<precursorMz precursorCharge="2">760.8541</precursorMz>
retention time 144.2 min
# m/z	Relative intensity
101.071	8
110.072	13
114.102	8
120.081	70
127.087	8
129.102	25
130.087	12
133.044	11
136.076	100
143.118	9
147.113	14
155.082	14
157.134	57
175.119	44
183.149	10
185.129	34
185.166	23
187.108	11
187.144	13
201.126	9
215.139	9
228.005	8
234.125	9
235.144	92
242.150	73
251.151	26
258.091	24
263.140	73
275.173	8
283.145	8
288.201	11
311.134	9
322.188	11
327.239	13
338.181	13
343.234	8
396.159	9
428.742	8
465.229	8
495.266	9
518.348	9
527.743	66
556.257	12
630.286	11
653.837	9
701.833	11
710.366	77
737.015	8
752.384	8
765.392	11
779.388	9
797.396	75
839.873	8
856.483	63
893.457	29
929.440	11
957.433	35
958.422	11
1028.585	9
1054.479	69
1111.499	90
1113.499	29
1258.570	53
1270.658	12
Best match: VYFGPC(+57.02)SPYQFR
P(correct): 0.99
Mods: carbamidomethylation on C6
Error: +1.2 ppm
Bonds covered: 8 of 11
Order not shown by the fragments: V1-Y2, P8-Q10
Ions assigned: 101.071 imm Q, 120.081 imm F, 127.087 internal-GP-CO, 133.044 imm C(cam), 136.076 imm Y, 155.082 internal-GP, 175.119 y1, 235.144 a2, 258.091 internal-PC(+57.02), 263.140 b2, 322.188 y2, 527.743 y8^2, 556.257 y9^2, 710.366 y5, 779.388 y6-H2O, 797.396 y6, 957.433 y7, 1054.479 y8, 1111.499 y9, 1258.570 y10

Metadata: This one is from Homo sapiens. Recorded for this sample: method: Q Exactive, LC-MS/MS. Note that fragmentation was by HCD.